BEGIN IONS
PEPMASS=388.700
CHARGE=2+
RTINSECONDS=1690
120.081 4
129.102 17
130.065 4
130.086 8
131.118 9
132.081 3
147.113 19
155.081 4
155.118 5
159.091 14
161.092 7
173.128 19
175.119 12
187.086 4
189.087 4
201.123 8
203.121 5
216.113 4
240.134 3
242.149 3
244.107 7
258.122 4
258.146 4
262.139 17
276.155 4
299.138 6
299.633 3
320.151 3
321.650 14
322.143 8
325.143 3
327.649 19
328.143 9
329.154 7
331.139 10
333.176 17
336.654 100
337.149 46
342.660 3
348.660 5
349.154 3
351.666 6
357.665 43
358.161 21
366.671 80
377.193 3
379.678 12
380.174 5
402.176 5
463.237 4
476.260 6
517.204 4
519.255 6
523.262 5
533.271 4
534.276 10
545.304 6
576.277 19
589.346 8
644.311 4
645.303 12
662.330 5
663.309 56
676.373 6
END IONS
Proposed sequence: LSGWADK
Confidence in the match: likely
Next best: ISGWADK (unlikely)
The sequence fits with Ile and with Leu.
Precursor neutral mass: 775.385 Da
Fragment assignments, taking the likeliest candidate: {"147.113": "y1", "262.139": "y2", "333.176": "y3", "519.255": "y4", "576.277": "y5", "663.309": "y6", "201.123": "b2", "258.146": "b3", "129.102": "y1-H2O", "130.086": "y1-NH3", "645.303": "y6-H2O", "240.134": "b3-H2O", "173.128": "a2", "331.139": "int SGW", "402.176": "int SGWA", "159.091": "immonium W"}

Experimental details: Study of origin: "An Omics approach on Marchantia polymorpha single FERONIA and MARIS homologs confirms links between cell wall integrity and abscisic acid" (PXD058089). The specimen is from Marchantia polymorpha. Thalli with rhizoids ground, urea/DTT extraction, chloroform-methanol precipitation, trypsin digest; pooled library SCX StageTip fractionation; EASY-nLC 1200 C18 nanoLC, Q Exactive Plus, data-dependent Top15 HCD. Conditions of this sample: run type: fraction series; material: thallus with rhizoids; pooled conditions: Tak-1, Tak-2, Mpfer-1, Mpmri-1; extract: strong cation exchange fractionation; fraction: SCX fraction 7. Proteins were proteolysed with trypsin. Instrument: Q Exactive Plus (fragmentation by HCD).